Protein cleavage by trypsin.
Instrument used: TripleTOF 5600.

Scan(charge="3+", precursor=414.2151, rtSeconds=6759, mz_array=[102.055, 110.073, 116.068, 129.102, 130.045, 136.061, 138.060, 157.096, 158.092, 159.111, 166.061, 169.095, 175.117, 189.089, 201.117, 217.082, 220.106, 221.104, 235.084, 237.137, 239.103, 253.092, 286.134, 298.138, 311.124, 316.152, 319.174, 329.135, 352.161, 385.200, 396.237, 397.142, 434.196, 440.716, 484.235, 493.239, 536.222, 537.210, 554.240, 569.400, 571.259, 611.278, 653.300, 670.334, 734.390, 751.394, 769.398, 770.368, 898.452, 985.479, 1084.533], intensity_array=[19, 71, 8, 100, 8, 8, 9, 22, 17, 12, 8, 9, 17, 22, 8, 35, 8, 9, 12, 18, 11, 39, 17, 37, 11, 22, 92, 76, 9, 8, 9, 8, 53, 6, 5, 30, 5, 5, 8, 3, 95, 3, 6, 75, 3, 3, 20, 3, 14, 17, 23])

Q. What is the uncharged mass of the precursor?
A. 1239.623 Da, from (m/z − 1.00728) × 3.

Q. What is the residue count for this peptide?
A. 12 residues long.

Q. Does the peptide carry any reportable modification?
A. Modifications to report: none.

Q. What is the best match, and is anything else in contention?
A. GVVSEVVHDSGR (prob. 99%)

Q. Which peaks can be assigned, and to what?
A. imm(E) (102.055), imm(H) (110.073), a2+ (129.102), b2+ (157.096), y1-NH3+ (158.092), y1+ (175.117), internal-SE-CO (189.089), internal-SE (217.082), internal-VH (237.137), internal-HD (253.092), y5++ (286.134), internal-VSE-H2O (298.138), internal-VSE (316.152), y3+ (319.174), internal-VHD (352.161), y7++ (385.200), y4+ (434.196), y8-H2O++ (440.716), y9-H2O++ (484.235), y9++ (493.239), y5-NH3+ (554.240), y5+ (571.259), y6-NH3+ (653.300), y6+ (670.334), y7-H2O+ (751.394), y7+ (769.398), y8+ (898.452), y9+ (985.479), y10+ (1084.533)

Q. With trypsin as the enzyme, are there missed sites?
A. There are none.